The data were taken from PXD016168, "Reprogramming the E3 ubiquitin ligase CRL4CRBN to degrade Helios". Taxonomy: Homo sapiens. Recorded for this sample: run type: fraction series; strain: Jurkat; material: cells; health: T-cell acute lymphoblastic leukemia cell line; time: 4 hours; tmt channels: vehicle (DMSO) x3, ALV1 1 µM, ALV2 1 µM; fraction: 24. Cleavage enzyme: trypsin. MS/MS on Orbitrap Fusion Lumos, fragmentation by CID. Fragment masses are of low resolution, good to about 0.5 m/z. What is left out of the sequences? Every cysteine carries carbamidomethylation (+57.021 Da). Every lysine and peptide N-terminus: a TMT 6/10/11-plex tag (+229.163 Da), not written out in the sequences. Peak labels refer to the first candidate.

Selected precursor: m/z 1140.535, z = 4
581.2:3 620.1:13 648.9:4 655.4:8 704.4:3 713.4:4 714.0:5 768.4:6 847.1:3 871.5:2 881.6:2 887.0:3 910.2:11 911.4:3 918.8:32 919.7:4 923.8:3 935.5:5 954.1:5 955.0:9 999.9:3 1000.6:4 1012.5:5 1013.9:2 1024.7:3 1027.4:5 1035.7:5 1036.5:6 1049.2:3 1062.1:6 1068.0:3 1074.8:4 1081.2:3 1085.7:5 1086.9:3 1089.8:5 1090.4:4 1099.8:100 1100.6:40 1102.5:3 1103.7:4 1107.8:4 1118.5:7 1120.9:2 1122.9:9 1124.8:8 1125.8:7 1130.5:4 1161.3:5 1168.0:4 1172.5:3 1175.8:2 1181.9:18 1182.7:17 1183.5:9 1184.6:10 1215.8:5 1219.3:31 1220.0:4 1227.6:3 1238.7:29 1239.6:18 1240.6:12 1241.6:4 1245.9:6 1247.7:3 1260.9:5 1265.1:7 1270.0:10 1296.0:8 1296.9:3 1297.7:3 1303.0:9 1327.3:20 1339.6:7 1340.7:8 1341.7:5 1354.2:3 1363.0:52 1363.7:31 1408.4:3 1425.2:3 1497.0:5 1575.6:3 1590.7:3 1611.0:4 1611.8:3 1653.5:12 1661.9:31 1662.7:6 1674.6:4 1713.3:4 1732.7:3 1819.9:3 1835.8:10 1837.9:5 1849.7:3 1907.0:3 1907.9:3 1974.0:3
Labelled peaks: 1099.8 b(16)^2, 1363.0 b(22)^2, 918.8 y(16)^2, 1219.3 b(19)^2, 1238.7 y(10), 1327.3 b(21)^2, 1181.9 y(22)^2, 1239.6 y(10)+i, 620.1 y(10)^2, 1835.8 y(16), 1270.0 b(20)^2, 655.4 y(5), 1339.6 y(11), 1062.1 y(19)^2, 768.4 y(6), 1012.5 y(8), 1611.0 b(27)^2, 1907.9 y(17)+i, 1907.0 y(17)
Peptide call: KEPDAEPAEGEEEEAQPAATDAPNGDLTPEMILSMM[Oxidation]DR (tentative); KEPDAEPAEGEEEEAQPAATDAPNGDLTPEMILSM[Oxidation]MDR (tentative)
Taxon: Homo sapiens